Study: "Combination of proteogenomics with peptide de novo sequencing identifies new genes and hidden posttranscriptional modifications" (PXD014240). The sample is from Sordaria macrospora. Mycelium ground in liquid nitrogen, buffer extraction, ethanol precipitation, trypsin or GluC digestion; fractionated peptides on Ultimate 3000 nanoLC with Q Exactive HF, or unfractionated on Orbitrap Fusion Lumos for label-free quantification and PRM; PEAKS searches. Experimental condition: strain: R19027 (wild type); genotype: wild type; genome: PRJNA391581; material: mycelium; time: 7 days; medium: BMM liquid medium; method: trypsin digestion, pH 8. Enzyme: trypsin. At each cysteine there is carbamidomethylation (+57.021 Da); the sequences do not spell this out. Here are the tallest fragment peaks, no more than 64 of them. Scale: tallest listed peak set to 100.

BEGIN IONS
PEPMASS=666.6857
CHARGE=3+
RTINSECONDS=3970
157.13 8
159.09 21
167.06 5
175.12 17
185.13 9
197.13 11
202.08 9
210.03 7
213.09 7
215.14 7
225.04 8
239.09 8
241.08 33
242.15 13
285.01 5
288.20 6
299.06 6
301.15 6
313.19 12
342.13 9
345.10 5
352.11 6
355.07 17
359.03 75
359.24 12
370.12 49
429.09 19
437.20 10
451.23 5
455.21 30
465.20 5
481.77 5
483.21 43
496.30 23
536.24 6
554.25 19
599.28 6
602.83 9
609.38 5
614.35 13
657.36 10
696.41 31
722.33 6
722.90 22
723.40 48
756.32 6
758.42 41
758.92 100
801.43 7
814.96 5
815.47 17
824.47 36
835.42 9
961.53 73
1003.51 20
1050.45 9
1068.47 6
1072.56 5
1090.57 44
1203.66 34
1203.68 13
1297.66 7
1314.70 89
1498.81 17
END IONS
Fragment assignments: internal IA-CO (157.13); y1 (175.12); internal IA (185.13); a2 (213.09); b2 (241.08); internal LQ (242.15); y2 (288.20); internal ALQ (313.19); a3 (342.13); b3-H2O (352.11); y3 (359.24); b3 (370.12); a4 (455.21); b4-H2O (465.20); b4 (483.21); y4 (496.30); b5-H2O (536.24); b5 (554.25); y5 (609.38); y11-H2O++ (657.36); y6 (696.41); y12++ (722.90); y13++ (758.42); y14++ (814.96); y7 (824.47); y8 (961.53); y9-H2O (1072.56); y9 (1090.57); y10 (1203.66); y11-NH3 (1314.70); y13-NH3 (1498.81)
Sequences that fit:
1) (pyro)-QEEIALQLEHQSLHALR, high, 99%
PTMs: cyclisation to pyroglutamate on the N-terminus; Molecular formula: C87H140N26O28; Share of listed intensity explained: 59%; Cleavages seen: 14 of 16; From protein: Non-repetitive nucleoporin (SMACR_01145, A0A8S8ZP08); Residues: 778-794; Species: Sordaria macrospora; Measured neutral mass: 1997.035 Da; Residues the ladder does not order: Q1-E2, L6-Q7